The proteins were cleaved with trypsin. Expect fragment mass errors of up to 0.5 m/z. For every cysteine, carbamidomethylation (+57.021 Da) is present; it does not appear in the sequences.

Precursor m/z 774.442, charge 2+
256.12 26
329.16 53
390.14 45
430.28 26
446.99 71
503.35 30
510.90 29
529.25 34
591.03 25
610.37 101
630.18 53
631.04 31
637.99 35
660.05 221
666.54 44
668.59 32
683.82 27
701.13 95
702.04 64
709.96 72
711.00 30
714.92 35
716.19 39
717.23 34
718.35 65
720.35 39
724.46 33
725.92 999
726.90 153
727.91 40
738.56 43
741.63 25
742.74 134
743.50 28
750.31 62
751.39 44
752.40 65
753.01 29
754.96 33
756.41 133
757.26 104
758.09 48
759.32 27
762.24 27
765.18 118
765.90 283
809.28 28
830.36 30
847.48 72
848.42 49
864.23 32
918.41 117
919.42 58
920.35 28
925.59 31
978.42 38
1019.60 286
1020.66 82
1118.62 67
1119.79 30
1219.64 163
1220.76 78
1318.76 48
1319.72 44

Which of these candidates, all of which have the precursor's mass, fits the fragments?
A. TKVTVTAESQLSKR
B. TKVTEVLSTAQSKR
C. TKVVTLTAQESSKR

Option: A; peptide: TKVTVTAESQLSKR. In terms of matched b and y ions, the counts are 18 for A, 8 for B and 9 for C.

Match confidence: secure, 99%
Fragment matches: 390.14 is y3, 503.35 is y4, 718.35 is y6, 847.48 is y7, 918.41 is y8, 1019.60 is y9, 1118.62 is y10, 1219.64 is y11, 610.37 is y11^2, 1318.76 is y12, 660.05 is y12^2, 329.16 is b3, 430.28 is b4, 529.25 is b5, 765.18 is parent-H2O^2, 848.42 is y7 13C, 919.42 is y8 13C, 1020.66 is y9 13C, 1119.79 is y10 13C, 1220.76 is y11 13C, 1319.72 is y12 13C